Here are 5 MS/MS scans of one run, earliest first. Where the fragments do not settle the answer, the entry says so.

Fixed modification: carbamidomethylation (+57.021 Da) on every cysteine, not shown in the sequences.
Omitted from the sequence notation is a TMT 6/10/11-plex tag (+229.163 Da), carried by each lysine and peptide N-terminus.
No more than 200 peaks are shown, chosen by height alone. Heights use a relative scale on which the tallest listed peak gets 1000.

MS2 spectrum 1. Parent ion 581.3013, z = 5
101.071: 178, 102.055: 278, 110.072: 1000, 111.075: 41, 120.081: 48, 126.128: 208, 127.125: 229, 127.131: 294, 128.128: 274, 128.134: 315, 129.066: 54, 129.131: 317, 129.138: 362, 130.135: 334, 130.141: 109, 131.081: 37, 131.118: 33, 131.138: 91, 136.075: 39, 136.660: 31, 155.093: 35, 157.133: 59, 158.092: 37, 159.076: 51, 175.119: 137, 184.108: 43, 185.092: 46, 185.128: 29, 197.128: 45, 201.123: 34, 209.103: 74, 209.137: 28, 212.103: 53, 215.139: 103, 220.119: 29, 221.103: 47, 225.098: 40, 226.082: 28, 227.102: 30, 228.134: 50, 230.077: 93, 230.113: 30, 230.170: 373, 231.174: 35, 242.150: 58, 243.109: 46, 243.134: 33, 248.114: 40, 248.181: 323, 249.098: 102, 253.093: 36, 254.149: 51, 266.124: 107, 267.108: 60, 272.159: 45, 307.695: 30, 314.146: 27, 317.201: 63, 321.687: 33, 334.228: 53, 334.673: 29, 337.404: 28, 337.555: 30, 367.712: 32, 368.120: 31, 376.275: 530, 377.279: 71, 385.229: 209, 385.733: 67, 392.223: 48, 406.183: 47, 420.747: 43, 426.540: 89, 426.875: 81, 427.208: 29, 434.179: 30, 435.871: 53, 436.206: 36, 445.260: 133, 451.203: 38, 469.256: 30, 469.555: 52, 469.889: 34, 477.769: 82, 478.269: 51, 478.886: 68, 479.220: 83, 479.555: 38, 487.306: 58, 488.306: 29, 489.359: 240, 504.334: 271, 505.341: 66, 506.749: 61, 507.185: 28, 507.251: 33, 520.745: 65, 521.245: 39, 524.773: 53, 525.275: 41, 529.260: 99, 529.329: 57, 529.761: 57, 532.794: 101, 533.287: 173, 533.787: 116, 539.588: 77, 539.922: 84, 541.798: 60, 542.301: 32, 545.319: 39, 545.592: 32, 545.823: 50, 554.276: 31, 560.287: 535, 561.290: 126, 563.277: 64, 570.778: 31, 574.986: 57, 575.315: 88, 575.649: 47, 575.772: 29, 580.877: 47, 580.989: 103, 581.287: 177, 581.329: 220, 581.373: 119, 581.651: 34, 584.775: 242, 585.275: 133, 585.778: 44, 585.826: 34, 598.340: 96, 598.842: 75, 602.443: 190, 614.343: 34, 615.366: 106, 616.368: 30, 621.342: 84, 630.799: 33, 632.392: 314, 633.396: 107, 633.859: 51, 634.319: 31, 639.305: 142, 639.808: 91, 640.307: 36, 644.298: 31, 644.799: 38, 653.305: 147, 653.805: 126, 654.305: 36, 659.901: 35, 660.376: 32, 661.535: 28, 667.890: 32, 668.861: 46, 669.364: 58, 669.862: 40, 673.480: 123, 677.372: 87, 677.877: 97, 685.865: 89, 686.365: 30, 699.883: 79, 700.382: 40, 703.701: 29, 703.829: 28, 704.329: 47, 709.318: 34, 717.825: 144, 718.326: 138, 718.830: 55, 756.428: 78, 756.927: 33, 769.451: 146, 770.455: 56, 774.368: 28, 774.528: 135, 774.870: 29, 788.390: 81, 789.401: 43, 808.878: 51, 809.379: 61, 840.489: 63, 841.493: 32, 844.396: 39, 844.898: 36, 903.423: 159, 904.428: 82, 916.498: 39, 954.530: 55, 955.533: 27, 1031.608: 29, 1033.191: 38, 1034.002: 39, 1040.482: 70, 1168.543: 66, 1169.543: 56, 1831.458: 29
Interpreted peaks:
m/z 376.275: y1
m/z 504.334: y2
m/z 632.392: y3
m/z 769.451: y4
m/z 385.229: y4^2+
m/z 840.489: y5
m/z 420.747: y5^2+
m/z 954.530: y6
m/z 477.769: y6^2+
m/z 541.798: y7^2+
m/z 598.340: y8^2+
m/z 633.859: y9^2+
m/z 677.372: y10^2+
m/z 317.201: b1
m/z 445.260: b2
m/z 560.287: b3
m/z 903.423: b6
m/z 1040.482: b7
m/z 520.745: b7^2+
m/z 1168.543: b8
m/z 584.775: b8^2+
m/z 653.305: b9^2+
m/z 435.871: b9^3+
m/z 717.825: b10^2+
m/z 478.886: b10^3+
m/z 774.368: b11^2+
m/z 545.592: b12^3+
m/z 487.306: y2-NH3
m/z 615.366: y3-NH3
m/z 469.256: y6-NH3^2+
m/z 533.287: y7-NH3^2+
m/z 668.861: y10-NH3^2+
m/z 575.772: b8-H2O^2+
m/z 644.298: b9-H2O^2+
m/z 709.318: b10-NH3^2+
m/z 808.878: b12-H2O^2+
m/z 844.396: b13-H2O^2+
m/z 131.081: int. SA-CO
m/z 157.133: int. AL-CO
m/z 159.076: int. SA
m/z 185.128: int. AL
m/z 201.123: int. LS
m/z 209.103: int. AH
m/z 215.139: int. EL-CO
m/z 225.098: int. DH-CO
m/z 242.150: int. LQ
m/z 243.109: int. QN
m/z 243.134: int. EL
m/z 249.098: int. HE-H2O
m/z 253.093: int. DH
m/z 254.149: int. LSA-H2O
m/z 266.124: int. HQ
m/z 267.108: int. HE
m/z 272.159: int. LSA
m/z 314.146: int. QNA
m/z 368.120: int. DDH
m/z 451.203: int. QNAH
m/z 101.071: imm Q
m/z 102.055: imm E
m/z 110.072: imm H
m/z 230.170: whole tag
m/z 126.128: tag reporter
m/z 127.125: tag reporter
m/z 127.131: tag reporter
m/z 128.128: tag reporter
m/z 128.134: tag reporter
m/z 129.131: tag reporter
m/z 129.138: tag reporter
m/z 130.135: tag reporter
m/z 130.141: tag reporter
m/z 131.138: tag reporter
m/z 111.075: imm H isotope
m/z 231.174: whole tag isotope
m/z 377.279: y1 isotope
m/z 385.733: y4^2+ isotope
m/z 436.206: b9^3+ isotope
m/z 478.269: y6^2+ isotope
m/z 479.220: b10^3+ isotope
m/z 479.555: b10^3+ 2nd isotope
m/z 488.306: y2-NH3 isotope
m/z 505.341: y2 isotope
m/z 521.245: b7^2+ isotope
m/z 533.787: y7-NH3^2+ isotope
m/z 542.301: y7^2+ isotope
m/z 561.290: b3 isotope
m/z 585.275: b8^2+ isotope
m/z 585.778: b8^2+ 2nd isotope
m/z 598.842: y8^2+ isotope
m/z 616.368: y3-NH3 isotope
m/z 633.396: y3 isotope
m/z 644.799: b9-H2O^2+ isotope
m/z 653.805: b9^2+ isotope
m/z 654.305: b9^2+ 2nd isotope
m/z 669.364: y10-NH3^2+ isotope
m/z 669.862: y10-NH3^2+ 2nd isotope
m/z 677.877: y10^2+ isotope
m/z 718.326: b10^2+ isotope
m/z 718.830: b10^2+ 2nd isotope
m/z 770.455: y4 isotope
m/z 774.870: b11^2+ isotope
m/z 809.379: b12-H2O^2+ isotope
m/z 841.493: y5 isotope
m/z 844.898: b13-H2O^2+ isotope
m/z 904.428: b6 isotope
m/z 955.533: y6 isotope
m/z 1169.543: b8 isotope
Rank 1: SQDLDDHQHELSALQNAHQQK as its M+2 isotope, 99%
Modifications: only the fixed ones
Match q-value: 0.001
Protein match: Thyroid hormone receptor interactor 11 (Trip11, B2RY51)

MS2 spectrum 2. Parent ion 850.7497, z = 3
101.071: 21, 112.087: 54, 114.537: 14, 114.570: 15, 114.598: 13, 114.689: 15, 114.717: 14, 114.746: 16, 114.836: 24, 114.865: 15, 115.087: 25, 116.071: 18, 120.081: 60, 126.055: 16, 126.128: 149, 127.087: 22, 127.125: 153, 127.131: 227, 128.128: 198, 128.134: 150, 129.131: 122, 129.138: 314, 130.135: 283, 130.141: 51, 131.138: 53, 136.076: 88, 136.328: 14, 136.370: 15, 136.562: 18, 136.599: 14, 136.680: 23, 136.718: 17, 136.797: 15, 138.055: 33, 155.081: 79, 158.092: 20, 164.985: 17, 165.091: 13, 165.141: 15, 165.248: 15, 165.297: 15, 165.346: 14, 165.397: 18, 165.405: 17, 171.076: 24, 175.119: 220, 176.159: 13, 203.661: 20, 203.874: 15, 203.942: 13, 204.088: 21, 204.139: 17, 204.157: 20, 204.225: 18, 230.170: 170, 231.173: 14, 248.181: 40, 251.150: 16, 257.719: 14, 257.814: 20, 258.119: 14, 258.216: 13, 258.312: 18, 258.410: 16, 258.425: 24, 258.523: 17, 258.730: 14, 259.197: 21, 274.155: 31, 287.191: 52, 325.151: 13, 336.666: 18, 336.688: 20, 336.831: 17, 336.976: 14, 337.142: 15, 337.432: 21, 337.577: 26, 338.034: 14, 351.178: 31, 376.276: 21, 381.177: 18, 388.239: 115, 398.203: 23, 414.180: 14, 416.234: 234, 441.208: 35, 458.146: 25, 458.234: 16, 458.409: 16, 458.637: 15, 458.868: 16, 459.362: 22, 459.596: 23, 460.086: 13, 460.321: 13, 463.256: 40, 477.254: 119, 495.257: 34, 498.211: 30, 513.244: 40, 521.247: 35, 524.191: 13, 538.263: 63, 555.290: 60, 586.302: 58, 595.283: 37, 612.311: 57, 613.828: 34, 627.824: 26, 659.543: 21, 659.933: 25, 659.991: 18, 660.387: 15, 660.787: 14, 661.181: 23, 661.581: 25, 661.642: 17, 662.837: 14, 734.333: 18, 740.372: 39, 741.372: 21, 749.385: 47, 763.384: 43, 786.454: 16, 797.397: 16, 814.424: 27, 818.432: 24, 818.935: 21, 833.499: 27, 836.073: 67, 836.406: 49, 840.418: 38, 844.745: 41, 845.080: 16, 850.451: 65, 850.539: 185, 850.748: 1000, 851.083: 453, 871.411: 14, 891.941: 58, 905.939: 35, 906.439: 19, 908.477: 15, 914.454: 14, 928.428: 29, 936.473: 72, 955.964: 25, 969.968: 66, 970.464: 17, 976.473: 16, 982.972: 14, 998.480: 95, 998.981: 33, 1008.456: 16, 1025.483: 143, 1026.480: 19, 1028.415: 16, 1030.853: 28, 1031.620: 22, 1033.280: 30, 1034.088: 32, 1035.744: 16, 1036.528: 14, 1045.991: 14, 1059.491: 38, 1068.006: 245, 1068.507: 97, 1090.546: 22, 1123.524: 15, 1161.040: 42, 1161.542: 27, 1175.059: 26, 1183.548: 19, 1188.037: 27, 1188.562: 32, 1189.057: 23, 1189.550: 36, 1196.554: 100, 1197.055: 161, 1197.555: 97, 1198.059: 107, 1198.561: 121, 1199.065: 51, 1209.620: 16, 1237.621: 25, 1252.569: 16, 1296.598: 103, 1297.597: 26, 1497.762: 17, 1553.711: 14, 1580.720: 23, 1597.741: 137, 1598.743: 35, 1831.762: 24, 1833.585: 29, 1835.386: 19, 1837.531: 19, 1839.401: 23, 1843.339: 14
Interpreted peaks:
m/z 175.119: y1
m/z 458.234: y4
m/z 555.290: y5
m/z 612.311: y6
m/z 871.411: y8
m/z 928.428: y9
m/z 1025.483: y10
m/z 513.244: y10^2+
m/z 1183.548: y12
m/z 1296.598: y13
m/z 1597.741: y16
m/z 982.972: y20^2+
m/z 1068.006: y22^2+
m/z 287.191: b1
m/z 416.234: b2
m/z 586.302: b4
m/z 740.372: b6
m/z 797.397: b7
m/z 477.254: b8^2+
m/z 627.824: b11^2+
m/z 763.384: b14^2+
m/z 840.418: b16^2+
m/z 905.939: b17^2+
m/z 969.968: b18^2+
m/z 998.480: b19^2+
m/z 1188.562: b23^2+
m/z 158.092: y1-NH3
m/z 441.208: y4-NH3
m/z 538.263: y5-NH3
m/z 595.283: y6-NH3
m/z 1008.456: y10-NH3
m/z 1580.720: y16-NH3
m/z 1059.491: y22-NH3^2+
m/z 1123.524: y23-H2O^2+
m/z 936.473: b8-NH3
m/z 1090.546: b10-NH3
m/z 1237.621: b11-NH3
m/z 259.197: a1
m/z 388.239: a2
m/z 844.745: precursor-H2O^3+
m/z 850.748: precursor^3+
m/z 127.087: int. GP-CO
m/z 155.081: int. GP
m/z 171.076: int. P(ox)G
m/z 325.151: int. P(ox)GPG
m/z 381.177: int. PPGE
m/z 414.180: int. PGMQ
m/z 101.071: imm Q
m/z 112.087: imm R-NH3
m/z 120.081: imm F
m/z 230.170: whole tag
m/z 126.128: tag reporter
m/z 127.125: tag reporter
m/z 127.131: tag reporter
m/z 128.128: tag reporter
m/z 128.134: tag reporter
m/z 129.131: tag reporter
m/z 129.138: tag reporter
m/z 130.135: tag reporter
m/z 130.141: tag reporter
m/z 131.138: tag reporter
m/z 231.173: whole tag isotope
m/z 741.372: b6 isotope
m/z 845.080: precursor-H2O^3+ isotope
m/z 851.083: precursor^3+ isotope
m/z 906.439: b17^2+ isotope
m/z 970.464: b18^2+ isotope
m/z 998.981: b19^2+ isotope
m/z 1026.480: y10 isotope
m/z 1068.507: y22^2+ isotope
m/z 1189.057: b23^2+ isotope
m/z 1189.550: b23^2+ 2nd isotope
m/z 1297.597: y13 isotope
m/z 1598.743: y16 isotope
Rank 1: GEP(ox)GPGGRPGFP(ox)GTPGMQGPPGER, 70%

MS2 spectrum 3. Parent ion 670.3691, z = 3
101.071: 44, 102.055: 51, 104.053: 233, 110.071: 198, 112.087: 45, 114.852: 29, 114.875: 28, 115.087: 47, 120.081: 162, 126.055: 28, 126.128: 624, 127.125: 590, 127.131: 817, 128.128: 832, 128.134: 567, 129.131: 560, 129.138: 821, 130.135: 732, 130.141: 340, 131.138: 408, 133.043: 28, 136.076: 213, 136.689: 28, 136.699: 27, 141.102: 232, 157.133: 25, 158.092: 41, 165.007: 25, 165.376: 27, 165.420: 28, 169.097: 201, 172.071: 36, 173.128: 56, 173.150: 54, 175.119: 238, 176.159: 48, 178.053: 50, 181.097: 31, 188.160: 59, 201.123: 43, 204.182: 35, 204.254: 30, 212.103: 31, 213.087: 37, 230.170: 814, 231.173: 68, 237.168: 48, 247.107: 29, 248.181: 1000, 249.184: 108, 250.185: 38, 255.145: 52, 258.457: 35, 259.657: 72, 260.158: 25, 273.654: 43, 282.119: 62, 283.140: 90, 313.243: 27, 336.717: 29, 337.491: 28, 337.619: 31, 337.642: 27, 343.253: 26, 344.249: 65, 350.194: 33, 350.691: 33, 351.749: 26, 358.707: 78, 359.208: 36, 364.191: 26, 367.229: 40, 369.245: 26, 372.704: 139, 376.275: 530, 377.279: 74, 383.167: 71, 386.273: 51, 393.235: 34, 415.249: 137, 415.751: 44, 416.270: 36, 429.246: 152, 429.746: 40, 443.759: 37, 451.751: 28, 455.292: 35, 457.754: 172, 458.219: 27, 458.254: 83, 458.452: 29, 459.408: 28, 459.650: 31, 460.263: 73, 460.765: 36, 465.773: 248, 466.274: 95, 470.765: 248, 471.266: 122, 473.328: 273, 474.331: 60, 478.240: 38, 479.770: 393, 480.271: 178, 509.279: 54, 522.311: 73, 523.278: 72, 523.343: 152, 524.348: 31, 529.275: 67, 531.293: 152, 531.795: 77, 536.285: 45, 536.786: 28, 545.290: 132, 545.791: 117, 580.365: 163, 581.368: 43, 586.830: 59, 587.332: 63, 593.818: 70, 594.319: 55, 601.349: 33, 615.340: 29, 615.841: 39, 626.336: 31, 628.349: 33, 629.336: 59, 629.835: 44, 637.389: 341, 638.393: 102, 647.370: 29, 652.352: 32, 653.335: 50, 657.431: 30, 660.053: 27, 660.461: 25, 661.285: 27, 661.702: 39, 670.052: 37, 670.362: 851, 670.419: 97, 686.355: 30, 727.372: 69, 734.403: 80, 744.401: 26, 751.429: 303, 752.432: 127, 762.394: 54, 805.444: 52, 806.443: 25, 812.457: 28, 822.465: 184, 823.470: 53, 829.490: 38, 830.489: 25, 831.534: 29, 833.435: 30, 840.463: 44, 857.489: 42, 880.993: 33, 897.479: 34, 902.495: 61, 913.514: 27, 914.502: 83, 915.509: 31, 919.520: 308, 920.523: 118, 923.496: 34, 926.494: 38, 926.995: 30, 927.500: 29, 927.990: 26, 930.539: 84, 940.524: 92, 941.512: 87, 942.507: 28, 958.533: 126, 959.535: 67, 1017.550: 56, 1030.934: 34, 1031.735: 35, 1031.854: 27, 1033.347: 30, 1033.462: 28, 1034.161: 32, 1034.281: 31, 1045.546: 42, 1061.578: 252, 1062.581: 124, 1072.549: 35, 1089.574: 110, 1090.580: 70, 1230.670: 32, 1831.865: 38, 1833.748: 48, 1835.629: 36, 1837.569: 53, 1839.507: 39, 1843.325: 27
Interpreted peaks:
m/z 376.275: y1
m/z 523.343: y2
m/z 580.365: y3
m/z 637.389: y4
m/z 751.429: y5
m/z 822.465: y6
m/z 919.520: y7
m/z 460.263: y7^2+
m/z 386.273: b1
m/z 273.654: b2^2+
m/z 744.401: b4
m/z 372.704: b4^2+
m/z 857.489: b5
m/z 429.246: b5^2+
m/z 958.533: b6
m/z 479.770: b6^2+
m/z 1089.574: b7
m/z 545.290: b7^2+
m/z 593.818: b8^2+
m/z 629.336: b9^2+
m/z 686.355: b10^2+
m/z 734.403: y5-NH3
m/z 805.444: y6-NH3
m/z 902.495: y7-NH3
m/z 451.751: y7-NH3^2+
m/z 529.275: b2-NH3
m/z 727.372: b4-NH3
m/z 364.191: b4-NH3^2+
m/z 840.463: b5-NH3
m/z 940.524: b6-H2O
m/z 941.512: b6-NH3
m/z 470.765: b6-H2O^2+
m/z 1072.549: b7-NH3
m/z 536.285: b7-H2O^2+
m/z 829.490: a5
m/z 930.539: a6
m/z 1061.578: a7
m/z 141.102: int. PA-CO
m/z 169.097: int. PA
m/z 172.071: int. NG
m/z 283.140: int. PAN
m/z 104.053: imm M
m/z 112.087: imm R-NH3
m/z 120.081: imm F
m/z 133.043: imm C(cam)
m/z 230.170: whole tag
m/z 126.128: tag reporter
m/z 127.125: tag reporter
m/z 127.131: tag reporter
m/z 128.128: tag reporter
m/z 128.134: tag reporter
m/z 129.131: tag reporter
m/z 129.138: tag reporter
m/z 130.135: tag reporter
m/z 130.141: tag reporter
m/z 131.138: tag reporter
m/z 231.173: whole tag isotope
m/z 377.279: y1 isotope
m/z 429.746: b5^2+ isotope
m/z 460.765: y7^2+ isotope
m/z 471.266: b6-H2O^2+ isotope
m/z 480.271: b6^2+ isotope
m/z 524.348: y2 isotope
m/z 536.786: b7-H2O^2+ isotope
m/z 545.791: b7^2+ isotope
m/z 581.368: y3 isotope
m/z 594.319: b8^2+ isotope
m/z 629.835: b9^2+ isotope
m/z 638.393: y4 isotope
m/z 752.432: y5 isotope
m/z 806.443: y6-NH3 isotope
m/z 823.470: y6 isotope
m/z 830.489: a5 isotope
m/z 920.523: y7 isotope
m/z 942.507: b6-NH3 isotope
m/z 959.535: b6 isotope
m/z 1062.581: a7 isotope
m/z 1090.580: b7 isotope
Rank 1: RCPTLTMPANGGFK as its M+1 isotope, 99%
Modifications: only the fixed ones
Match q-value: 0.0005
Protein match: Sushi-repeat-containing protein SRPX (Srpx, Q9R0M3)

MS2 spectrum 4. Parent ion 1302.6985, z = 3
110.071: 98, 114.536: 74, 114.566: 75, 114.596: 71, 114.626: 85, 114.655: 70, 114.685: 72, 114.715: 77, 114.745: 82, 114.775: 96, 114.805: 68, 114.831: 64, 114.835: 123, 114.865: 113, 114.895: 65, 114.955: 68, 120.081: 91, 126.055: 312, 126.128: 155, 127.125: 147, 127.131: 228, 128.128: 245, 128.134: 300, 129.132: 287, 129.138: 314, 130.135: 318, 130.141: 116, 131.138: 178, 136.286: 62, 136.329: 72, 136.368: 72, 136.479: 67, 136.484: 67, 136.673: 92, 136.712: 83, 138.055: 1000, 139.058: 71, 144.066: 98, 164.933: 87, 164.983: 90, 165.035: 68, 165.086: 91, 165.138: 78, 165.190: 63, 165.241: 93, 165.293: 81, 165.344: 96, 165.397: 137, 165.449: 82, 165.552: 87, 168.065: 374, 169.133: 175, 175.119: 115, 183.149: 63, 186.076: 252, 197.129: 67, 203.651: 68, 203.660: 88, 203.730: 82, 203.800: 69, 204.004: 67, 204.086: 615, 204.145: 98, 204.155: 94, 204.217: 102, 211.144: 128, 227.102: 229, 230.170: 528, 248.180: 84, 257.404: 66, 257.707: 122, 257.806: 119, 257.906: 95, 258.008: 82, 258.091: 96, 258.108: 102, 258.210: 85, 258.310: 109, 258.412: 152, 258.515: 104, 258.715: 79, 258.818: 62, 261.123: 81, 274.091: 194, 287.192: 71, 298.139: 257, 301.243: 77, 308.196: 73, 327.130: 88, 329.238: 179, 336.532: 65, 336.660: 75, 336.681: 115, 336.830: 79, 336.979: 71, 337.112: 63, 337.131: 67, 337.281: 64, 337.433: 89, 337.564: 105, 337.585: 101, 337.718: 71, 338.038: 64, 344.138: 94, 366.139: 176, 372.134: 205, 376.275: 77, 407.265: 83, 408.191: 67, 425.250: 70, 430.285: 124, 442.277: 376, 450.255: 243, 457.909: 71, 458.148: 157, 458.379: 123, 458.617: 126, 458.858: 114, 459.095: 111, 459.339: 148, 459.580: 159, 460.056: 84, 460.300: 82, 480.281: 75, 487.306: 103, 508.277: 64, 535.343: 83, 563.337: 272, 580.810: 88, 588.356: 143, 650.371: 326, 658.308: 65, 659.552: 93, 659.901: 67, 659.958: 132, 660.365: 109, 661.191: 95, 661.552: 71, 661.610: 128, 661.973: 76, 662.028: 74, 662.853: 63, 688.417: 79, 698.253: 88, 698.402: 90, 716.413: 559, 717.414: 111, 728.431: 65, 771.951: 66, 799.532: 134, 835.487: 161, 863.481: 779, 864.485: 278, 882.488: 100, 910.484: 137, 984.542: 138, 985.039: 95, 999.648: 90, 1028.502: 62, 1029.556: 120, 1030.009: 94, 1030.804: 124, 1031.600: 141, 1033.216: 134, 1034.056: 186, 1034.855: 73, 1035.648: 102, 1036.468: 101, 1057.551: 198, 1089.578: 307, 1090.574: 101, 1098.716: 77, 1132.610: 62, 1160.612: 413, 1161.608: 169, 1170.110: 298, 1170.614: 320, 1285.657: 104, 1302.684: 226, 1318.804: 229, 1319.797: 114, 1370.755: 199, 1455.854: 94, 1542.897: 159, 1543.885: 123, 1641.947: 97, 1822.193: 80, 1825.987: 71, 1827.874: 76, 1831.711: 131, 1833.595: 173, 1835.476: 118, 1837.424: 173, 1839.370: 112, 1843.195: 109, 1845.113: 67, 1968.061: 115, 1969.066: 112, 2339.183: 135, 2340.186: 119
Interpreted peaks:
m/z 175.119: y1
m/z 442.277: y4
m/z 799.532: y5
m/z 999.648: y7
m/z 1098.716: y8
m/z 1318.804: y10
m/z 659.901: y10^2+
m/z 1455.854: y11
m/z 728.431: y11^2+
m/z 1542.897: y12
m/z 771.951: y12^2+
m/z 1641.947: y13
m/z 1968.061: y16
m/z 984.542: y16^2+
m/z 2339.183: y19
m/z 1170.110: y19^2+
m/z 329.238: b1
m/z 430.285: b2
m/z 487.306: b3
m/z 588.356: b4
m/z 716.413: b5
m/z 863.481: b6
m/z 1089.578: b8
m/z 1160.612: b9
m/z 1370.755: b11
m/z 425.250: y4-NH3
m/z 698.402: b5-H2O
m/z 301.243: a1
m/z 688.417: a5
m/z 835.487: a6
m/z 1132.610: a9
m/z 298.139: int. PEA
m/z 308.196: int. PLP
m/z 327.130: int. PND
m/z 372.134: int. PCN
m/z 407.265: int. PLPV
m/z 508.277: int. PEAPL
m/z 698.253: int. PCNPND
m/z 110.071: imm H
m/z 120.081: imm F
m/z 230.170: whole tag
m/z 126.128: tag reporter
m/z 127.125: tag reporter
m/z 127.131: tag reporter
m/z 128.128: tag reporter
m/z 128.134: tag reporter
m/z 129.132: tag reporter
m/z 129.138: tag reporter
m/z 130.135: tag reporter
m/z 130.141: tag reporter
m/z 131.138: tag reporter
m/z 717.414: b5 isotope
m/z 864.485: b6 isotope
m/z 985.039: y16^2+ isotope
m/z 1090.574: b8 isotope
m/z 1161.608: b9 isotope
m/z 1170.614: y19^2+ isotope
m/z 1319.797: y10 isotope
m/z 1969.066: y16 isotope
m/z 2340.186: y19 isotope
Rank 1: VTGTQFPEAPLPVPCNPNDVSHGYVTVKPGIR as its M+1 isotope, 99%
Modifications: only the fixed ones
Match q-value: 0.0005
Protein match: Bifunctional epoxide hydrolase 2 (Ephx2, P34914)

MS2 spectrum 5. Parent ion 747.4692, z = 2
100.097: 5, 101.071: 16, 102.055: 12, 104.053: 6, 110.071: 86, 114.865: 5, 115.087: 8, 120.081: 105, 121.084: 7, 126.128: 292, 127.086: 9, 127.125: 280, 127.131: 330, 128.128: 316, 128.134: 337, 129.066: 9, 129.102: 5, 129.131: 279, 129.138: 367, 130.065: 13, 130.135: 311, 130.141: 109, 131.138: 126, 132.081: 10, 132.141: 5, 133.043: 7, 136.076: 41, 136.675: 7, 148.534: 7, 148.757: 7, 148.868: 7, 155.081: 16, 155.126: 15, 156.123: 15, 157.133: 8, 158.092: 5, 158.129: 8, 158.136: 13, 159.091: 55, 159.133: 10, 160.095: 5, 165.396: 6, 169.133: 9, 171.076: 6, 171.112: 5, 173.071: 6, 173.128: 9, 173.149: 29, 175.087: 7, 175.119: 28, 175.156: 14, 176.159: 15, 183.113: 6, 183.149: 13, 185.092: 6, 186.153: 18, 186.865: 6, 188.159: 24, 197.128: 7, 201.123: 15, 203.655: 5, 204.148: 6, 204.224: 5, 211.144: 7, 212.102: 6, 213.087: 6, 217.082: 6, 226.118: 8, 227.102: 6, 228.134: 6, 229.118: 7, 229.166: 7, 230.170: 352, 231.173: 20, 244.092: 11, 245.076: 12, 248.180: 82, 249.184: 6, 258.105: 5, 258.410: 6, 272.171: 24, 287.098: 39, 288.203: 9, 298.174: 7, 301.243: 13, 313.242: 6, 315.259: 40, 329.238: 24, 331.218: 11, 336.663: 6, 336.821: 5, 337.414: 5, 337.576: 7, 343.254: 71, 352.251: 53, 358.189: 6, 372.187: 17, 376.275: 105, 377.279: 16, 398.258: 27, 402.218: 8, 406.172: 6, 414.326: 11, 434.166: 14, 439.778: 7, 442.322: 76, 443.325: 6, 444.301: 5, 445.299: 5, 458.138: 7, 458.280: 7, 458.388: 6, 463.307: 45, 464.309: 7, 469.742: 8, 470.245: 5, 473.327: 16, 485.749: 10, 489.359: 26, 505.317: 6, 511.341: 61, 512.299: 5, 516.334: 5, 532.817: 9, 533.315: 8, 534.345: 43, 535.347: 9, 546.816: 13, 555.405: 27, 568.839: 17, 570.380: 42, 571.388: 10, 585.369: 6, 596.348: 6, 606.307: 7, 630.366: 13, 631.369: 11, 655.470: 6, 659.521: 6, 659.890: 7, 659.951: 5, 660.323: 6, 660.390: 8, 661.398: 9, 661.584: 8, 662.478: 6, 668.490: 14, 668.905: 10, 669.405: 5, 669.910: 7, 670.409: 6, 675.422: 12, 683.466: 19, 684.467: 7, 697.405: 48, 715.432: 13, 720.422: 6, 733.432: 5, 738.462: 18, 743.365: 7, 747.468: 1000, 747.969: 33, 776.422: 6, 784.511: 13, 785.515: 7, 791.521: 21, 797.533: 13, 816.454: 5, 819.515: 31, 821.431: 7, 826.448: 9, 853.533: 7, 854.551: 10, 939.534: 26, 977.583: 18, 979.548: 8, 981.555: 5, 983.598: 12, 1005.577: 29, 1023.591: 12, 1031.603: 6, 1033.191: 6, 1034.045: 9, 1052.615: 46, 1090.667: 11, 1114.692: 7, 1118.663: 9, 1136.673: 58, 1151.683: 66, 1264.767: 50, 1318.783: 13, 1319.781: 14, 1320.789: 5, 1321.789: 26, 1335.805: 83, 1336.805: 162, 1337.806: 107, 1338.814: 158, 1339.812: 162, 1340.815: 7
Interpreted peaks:
m/z 376.275: y1
m/z 489.359: y2
m/z 697.405: y4
m/z 826.448: y5
m/z 939.534: y6
m/z 1052.615: y7
m/z 1151.683: y8
m/z 343.254: b1
m/z 442.322: b2
m/z 555.405: b3
m/z 668.490: b4
m/z 797.533: b5
m/z 854.551: b6
m/z 1005.577: b7
m/z 1118.663: b8
m/z 315.259: a1
m/z 414.326: a2
m/z 977.583: a7
m/z 1090.667: a8
m/z 738.462: precursor-H2O^2+
m/z 747.468: precursor^2+
m/z 102.055: imm E
m/z 230.170: whole tag
m/z 126.128: tag reporter
m/z 127.125: tag reporter
m/z 127.131: tag reporter
m/z 128.128: tag reporter
m/z 128.134: tag reporter
m/z 129.131: tag reporter
m/z 129.138: tag reporter
m/z 130.135: tag reporter
m/z 130.141: tag reporter
m/z 131.138: tag reporter
m/z 132.141: tag reporter isotope
m/z 231.173: whole tag isotope
m/z 377.279: y1 isotope
m/z 443.325: b2 isotope
m/z 747.969: precursor^2+ isotope
Rank 1: LVILEGELK + a sodium ion in place of a proton (+21.982 Da) (site open), 90%
Protein match: Tropomyosin alpha-4 chain (Tpm4, Q6IRU2)

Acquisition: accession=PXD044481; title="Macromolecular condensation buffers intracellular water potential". Sample origin: Mus musculus. Primary mouse lung fibroblasts were adapted for two weeks to different temperatures and medium osmolarities to study proteome and phosphoproteome adaptation to changes in water potential. Ten samples (five conditions in duplicate) were TMT-labelled, pooled and fractionated. The sample: material: primary lung fibroblasts; tmt channels: control, hypoosmotic, hyperosmotic, low temperature, high temperature (duplicates) mixed in one run. Proteins were proteolysed with trypsin. Peptides were fragmented with HCD and the spectra were recorded on Q Exactive.